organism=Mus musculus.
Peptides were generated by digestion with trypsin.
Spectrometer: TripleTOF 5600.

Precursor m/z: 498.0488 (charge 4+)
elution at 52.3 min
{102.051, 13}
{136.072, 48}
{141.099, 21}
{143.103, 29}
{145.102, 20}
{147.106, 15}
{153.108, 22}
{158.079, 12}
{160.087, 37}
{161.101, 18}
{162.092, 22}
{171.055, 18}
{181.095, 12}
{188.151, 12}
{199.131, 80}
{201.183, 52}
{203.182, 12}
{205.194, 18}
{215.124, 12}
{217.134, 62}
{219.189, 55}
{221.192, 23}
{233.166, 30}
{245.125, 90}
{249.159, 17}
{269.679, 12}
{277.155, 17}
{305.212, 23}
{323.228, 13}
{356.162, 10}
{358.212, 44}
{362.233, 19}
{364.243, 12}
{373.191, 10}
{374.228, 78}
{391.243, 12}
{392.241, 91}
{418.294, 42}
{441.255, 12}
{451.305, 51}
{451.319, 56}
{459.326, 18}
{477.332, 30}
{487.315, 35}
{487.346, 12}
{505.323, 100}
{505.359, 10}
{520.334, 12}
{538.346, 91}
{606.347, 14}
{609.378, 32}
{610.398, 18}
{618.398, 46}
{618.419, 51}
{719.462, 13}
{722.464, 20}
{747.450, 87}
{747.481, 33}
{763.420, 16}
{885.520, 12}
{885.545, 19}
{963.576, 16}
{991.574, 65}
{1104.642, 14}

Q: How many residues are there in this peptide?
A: 12 residues long.

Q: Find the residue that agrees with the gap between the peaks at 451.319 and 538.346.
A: The interval measures 87.027 and matches serine (S), residue mass 87.032.

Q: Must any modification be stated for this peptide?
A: Yes. Reportable: an iTRAQ 8-plex tag on the N-terminus and an iTRAQ 8-plex tag on K12.

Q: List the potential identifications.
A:
#1 [+304.2054]-SLLEPFIYLASK[+304.2054] (99%)

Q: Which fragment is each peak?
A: y1 +K[+304.2054] = 451.319 | y2 +S = 538.346 | y2++ = 269.679 | y3 +A = 609.378 | y4 +L = 722.464 | y5 +Y = 885.545 | b1 +[+304.2054]-S = 392.241 | b2 +L = 505.323 | b3 +L = 618.419 | b4 +E = 747.450 | b6 +PF = 991.574 | b7 +I = 1104.642 | y2-H2O = 520.334 | b2-H2O = 487.315 | a1 = 364.243 | a2 = 477.332 | a6 = 963.576 | internal PFI = 358.212 | Imm-Y = 136.072 | tag ion = 305.212

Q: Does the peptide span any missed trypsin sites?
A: No site was missed.